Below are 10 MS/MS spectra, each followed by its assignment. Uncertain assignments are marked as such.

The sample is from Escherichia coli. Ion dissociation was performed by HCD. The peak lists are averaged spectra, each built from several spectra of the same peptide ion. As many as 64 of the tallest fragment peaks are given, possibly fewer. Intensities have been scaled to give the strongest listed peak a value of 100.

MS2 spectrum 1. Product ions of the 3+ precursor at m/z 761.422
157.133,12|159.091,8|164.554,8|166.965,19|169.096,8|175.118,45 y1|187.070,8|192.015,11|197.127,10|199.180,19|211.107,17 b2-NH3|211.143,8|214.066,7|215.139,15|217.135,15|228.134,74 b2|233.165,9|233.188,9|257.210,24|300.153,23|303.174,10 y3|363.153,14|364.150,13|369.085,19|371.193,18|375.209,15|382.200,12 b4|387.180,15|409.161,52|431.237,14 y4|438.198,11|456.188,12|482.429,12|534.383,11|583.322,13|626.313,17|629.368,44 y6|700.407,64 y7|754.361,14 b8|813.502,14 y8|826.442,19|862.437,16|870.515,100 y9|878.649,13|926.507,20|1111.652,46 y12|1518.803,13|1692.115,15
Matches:
1) VQPGDSVAVF[Deamidated]GLGAIGLAVVQGAR 0.90
Residues the ladder does not order: V1-Q2, P3-G4, D5-A8, V9-L12, G13-I15, G22-A23

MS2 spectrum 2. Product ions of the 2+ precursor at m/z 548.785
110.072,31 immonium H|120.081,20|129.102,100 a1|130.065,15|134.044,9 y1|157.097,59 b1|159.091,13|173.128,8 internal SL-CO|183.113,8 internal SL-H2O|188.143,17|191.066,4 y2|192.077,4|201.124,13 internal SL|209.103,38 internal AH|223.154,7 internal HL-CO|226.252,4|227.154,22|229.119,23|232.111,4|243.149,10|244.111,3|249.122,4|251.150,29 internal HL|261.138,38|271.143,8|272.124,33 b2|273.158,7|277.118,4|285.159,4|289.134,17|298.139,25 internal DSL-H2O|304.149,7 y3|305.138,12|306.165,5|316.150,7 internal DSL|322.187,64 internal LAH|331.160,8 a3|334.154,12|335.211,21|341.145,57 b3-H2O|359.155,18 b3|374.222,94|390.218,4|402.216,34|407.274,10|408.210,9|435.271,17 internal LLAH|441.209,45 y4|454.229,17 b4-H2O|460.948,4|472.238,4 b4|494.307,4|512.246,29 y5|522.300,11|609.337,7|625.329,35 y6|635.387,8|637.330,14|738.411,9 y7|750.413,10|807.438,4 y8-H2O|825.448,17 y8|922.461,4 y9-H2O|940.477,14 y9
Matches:
1) [Carbamyl]-LDSLLAHLGD 0.99
Residues the ladder does not order: none

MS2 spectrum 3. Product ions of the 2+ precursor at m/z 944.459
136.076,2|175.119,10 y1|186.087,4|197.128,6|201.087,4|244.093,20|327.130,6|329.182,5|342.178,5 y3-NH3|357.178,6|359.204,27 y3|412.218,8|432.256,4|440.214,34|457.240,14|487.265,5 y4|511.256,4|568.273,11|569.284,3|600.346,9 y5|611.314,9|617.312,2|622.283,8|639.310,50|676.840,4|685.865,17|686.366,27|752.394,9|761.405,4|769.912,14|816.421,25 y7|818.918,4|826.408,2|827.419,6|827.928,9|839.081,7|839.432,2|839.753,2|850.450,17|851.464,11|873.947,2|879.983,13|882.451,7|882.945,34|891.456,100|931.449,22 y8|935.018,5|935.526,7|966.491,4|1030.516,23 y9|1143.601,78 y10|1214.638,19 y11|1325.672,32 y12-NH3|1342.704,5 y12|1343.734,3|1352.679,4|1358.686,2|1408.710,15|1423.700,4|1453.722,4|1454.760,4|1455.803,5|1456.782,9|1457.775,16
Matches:
1) [Carboxymethyl]-GADLMQALVDSELQPSR 0.99
Residues the ladder does not order: G1-M5, S11-E12, P15-S16

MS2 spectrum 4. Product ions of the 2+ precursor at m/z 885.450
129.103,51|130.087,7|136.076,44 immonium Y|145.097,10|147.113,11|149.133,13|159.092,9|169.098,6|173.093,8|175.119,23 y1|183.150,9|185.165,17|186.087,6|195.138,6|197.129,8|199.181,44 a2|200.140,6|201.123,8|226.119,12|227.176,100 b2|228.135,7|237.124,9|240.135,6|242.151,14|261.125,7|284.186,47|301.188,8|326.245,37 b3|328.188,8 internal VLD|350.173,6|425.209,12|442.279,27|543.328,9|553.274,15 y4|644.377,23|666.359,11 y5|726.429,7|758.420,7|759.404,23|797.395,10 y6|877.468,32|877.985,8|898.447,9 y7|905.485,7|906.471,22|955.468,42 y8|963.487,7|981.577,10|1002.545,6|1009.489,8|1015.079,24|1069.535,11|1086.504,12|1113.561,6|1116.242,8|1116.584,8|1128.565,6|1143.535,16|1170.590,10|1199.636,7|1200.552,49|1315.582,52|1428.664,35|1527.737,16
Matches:
1) ILVLDGGM[Oxidation]GTMIQSYR 0.99
Residues the ladder does not order: L4-M8, Q13-Y15

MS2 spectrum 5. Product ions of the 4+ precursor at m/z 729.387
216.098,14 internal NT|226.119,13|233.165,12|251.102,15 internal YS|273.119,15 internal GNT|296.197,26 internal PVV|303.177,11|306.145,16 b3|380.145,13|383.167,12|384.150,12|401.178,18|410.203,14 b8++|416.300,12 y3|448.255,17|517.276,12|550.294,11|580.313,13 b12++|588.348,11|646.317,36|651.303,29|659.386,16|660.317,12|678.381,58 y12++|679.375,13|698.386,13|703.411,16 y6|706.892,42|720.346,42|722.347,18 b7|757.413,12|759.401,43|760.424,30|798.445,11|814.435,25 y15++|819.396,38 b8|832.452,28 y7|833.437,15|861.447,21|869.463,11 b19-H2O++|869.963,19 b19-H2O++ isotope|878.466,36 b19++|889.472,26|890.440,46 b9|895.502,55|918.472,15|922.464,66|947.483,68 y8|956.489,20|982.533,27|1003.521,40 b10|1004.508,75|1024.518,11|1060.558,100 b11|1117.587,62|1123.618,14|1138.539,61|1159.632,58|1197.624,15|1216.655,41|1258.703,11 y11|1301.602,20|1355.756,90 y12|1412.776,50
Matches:
1) AAYSSGK[Carbamidomethyl]PAIGVGAGNTPVVIDETADIKR 0.60
2) [Carbamidomethyl]-AAYSSGKPAIGVGAGNTPVVIDETADIKR 0.30
3) AAYSSGKPAIGVGAGNTPVVIDETAD[Carbamidomethyl]IKR 0.05
The site of the modification is ambiguous.

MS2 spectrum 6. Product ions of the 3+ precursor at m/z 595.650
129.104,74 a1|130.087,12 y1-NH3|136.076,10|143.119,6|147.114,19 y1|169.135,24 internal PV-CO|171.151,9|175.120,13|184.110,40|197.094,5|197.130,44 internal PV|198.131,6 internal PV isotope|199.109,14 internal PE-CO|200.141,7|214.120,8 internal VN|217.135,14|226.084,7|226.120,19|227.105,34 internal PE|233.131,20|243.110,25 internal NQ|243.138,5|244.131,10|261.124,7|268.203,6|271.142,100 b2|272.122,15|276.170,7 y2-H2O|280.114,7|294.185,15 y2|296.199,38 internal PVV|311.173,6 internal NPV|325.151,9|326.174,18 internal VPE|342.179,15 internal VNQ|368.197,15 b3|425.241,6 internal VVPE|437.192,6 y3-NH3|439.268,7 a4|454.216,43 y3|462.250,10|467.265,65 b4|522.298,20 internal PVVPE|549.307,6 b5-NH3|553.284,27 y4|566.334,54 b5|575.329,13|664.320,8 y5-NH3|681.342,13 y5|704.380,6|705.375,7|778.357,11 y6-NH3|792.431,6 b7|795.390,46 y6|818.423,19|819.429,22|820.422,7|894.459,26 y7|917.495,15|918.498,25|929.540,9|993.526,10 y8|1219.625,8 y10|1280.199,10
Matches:
1) [Carbamidomethyl]-VNPVVPEVVNQVC[Carbamidomethyl]FK 0.99
Residues the ladder does not order: V1-N2, P6-E7

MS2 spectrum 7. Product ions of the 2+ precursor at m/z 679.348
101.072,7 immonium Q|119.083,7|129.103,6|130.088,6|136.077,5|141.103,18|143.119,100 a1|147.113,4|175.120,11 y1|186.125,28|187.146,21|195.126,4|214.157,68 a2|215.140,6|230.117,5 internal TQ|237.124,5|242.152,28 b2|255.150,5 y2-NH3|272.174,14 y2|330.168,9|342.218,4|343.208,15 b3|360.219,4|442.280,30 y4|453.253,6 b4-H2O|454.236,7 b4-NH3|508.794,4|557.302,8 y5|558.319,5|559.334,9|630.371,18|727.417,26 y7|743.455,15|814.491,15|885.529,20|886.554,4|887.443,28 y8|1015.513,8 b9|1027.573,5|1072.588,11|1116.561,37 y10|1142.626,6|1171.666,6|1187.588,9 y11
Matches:
1) [Carbamidomethyl]-LATQC[Carbamidomethyl]GLDVAPR 0.99
Residues the ladder does not order: G6-L7

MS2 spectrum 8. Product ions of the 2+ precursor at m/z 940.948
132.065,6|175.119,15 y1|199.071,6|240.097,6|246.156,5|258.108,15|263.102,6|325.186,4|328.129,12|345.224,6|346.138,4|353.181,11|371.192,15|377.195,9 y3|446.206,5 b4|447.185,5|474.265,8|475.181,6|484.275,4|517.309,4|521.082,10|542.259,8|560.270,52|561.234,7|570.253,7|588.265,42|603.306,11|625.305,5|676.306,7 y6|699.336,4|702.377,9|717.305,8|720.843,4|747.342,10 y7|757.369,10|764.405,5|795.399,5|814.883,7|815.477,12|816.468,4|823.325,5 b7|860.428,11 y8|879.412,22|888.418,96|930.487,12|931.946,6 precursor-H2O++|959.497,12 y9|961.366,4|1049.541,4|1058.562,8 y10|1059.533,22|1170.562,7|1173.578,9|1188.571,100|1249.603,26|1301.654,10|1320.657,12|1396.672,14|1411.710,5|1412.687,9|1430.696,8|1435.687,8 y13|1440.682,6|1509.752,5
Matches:
1) KGEMNF[Deamidated]DVVIASPDAMR 0.99
Residues the ladder does not order: K1-M4, N5-D7, S12-D14, A15-M16

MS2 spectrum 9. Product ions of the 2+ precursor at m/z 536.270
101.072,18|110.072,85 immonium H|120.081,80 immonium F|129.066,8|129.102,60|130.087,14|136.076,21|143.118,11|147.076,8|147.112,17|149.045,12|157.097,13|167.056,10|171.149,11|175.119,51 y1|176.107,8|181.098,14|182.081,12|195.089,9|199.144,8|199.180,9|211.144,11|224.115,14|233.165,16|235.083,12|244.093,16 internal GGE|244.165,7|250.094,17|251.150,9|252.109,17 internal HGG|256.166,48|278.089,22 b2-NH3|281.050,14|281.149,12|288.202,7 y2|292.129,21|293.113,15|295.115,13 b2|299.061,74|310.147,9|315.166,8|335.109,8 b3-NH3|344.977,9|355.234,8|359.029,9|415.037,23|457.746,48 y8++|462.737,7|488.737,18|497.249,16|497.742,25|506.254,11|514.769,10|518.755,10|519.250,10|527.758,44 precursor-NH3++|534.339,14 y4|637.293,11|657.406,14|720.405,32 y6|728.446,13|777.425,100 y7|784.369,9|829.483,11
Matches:
1) [Carbamyl]-NHGGEFVLR 0.99
Residues the ladder does not order: G4-E5, F6-V7

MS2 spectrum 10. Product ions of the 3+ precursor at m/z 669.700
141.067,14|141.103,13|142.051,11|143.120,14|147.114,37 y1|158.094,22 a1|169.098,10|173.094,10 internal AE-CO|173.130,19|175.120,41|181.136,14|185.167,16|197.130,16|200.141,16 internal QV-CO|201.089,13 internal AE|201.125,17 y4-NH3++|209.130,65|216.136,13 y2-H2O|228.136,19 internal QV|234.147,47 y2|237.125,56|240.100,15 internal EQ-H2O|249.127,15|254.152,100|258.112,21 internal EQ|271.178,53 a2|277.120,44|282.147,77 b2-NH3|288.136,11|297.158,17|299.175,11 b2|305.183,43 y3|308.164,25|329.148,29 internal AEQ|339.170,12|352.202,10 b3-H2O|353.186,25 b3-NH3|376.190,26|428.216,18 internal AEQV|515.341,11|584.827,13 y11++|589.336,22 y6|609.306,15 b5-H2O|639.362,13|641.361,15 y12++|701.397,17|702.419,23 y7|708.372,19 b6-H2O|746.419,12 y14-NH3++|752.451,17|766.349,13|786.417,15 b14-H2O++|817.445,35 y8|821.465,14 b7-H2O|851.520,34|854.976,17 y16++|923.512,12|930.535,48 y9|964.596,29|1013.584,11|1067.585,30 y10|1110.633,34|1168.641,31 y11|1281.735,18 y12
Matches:
1) [Carbamidomethyl]-QLAEQVLTHLDLNGIASK 0.99
Residues the ladder does not order: Q1-L2, A3-V6, N13-I15